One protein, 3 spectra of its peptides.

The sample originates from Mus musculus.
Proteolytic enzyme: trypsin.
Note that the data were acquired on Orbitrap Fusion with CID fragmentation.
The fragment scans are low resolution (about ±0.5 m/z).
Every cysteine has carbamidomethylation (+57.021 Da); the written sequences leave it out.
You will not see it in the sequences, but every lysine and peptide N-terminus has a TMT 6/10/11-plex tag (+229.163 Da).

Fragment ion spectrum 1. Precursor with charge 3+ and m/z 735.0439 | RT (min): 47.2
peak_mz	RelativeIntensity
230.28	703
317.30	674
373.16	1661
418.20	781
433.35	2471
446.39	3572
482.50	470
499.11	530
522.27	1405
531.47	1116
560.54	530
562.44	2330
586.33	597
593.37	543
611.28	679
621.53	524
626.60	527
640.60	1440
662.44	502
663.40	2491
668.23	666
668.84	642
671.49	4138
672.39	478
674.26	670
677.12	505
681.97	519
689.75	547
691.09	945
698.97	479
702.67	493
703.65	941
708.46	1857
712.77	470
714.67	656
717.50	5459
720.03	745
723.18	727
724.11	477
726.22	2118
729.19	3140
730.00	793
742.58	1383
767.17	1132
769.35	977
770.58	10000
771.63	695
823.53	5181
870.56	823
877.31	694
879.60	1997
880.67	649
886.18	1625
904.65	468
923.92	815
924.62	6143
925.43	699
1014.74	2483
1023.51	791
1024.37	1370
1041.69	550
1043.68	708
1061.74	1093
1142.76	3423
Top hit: SEPQVPFQHTCTEGK, firm
Marked peaks: 433.35 is y2, 562.44 is y3, 663.40 is y4, 823.53 is y5, 924.62 is y6, 1061.74 is y7, 531.47 is y7^2, 717.50 is y10^2, 767.17 is y11^2, 879.60 is y13^2, 317.30 is b1, 446.39 is b2, 671.49 is b4, 770.58 is b5, 1014.74 is b7, 1142.76 is b8, 640.60 is b9^2, 691.09 is b10^2, 886.18 is b13^2, 1043.68 is y7-H2O, 708.46 is y10-H2O^2, 870.56 is y13-H2O^2, 681.97 is b10-H2O^2, 742.58 is a5, 729.19 is precursor-H2O^3, 672.39 is b4 M+1, 771.63 is b5 M+1, 925.43 is y6 M+1

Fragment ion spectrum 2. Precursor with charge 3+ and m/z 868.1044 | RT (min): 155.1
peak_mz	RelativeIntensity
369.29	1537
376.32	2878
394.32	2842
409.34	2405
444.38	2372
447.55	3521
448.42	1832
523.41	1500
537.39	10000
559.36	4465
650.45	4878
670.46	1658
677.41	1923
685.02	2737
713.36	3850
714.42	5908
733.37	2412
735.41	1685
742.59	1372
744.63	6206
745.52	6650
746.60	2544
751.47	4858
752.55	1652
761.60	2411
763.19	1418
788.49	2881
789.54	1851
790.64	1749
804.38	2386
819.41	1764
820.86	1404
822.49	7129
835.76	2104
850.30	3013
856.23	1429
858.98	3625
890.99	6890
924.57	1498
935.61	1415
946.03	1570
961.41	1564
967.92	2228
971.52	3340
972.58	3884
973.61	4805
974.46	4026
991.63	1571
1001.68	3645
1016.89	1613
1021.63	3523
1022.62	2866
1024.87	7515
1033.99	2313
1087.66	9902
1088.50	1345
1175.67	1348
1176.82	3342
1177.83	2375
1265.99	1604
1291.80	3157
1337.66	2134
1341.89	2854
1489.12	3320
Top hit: ESDNIWISYSENIATLQFSR, firm
Marked peaks: 409.34 is y3, 537.39 is y4, 650.45 is y5, 751.47 is y6, 376.32 is y6^2, 822.49 is y7, 935.61 is y8, 1021.63 is y17^2, 788.49 is b5, 1087.66 is b7, 1337.66 is b9, 890.99 is b13^2, 1033.99 is b16^2, 1024.87 is b16-H2O^2, 752.55 is y6 M+1, 789.54 is b5 M+1, 1088.50 is b7 M+1

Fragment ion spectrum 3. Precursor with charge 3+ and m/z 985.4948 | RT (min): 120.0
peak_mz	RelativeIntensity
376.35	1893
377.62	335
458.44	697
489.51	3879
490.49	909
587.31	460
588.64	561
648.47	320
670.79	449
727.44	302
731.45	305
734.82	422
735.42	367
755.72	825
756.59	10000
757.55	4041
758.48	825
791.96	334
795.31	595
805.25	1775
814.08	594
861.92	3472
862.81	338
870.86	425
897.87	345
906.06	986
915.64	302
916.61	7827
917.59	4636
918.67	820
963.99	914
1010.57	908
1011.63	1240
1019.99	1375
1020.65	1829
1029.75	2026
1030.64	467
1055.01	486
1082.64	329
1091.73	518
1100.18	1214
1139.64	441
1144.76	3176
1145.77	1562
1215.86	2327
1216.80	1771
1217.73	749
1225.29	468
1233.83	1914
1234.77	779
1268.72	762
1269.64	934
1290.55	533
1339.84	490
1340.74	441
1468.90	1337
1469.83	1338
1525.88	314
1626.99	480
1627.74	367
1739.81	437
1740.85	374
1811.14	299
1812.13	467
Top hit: TSTEM[+15.9949]SQEEAEGTLADLCPAVLK, firm
Marked peaks: 376.35 is y1, 489.51 is y2, 588.64 is y3, 756.59 is y5, 916.61 is y6, 1029.75 is y7, 1144.76 is y8, 1215.86 is y9, 648.47 is b4, 1010.57 is b7, 1139.64 is b8, 1268.72 is b9, 1525.88 is b12, 814.08 is b13^2, 1739.81 is b14, 906.06 is b15^2, 1019.99 is b17^2, 1100.18 is b18^2, 1233.83 is b21^2, 1469.83 is y12-NH3, 1468.90 is y12-H2O or b11, 490.49 is y2 M+1, 757.55 is y5 M+1, 917.59 is y6 M+1, 1030.64 is y7 M+1, 1145.77 is y8 M+1, 1216.80 is y9 M+1, 1740.85 is b14 M+1

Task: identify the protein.
Titin (Ttn, A2ASS6).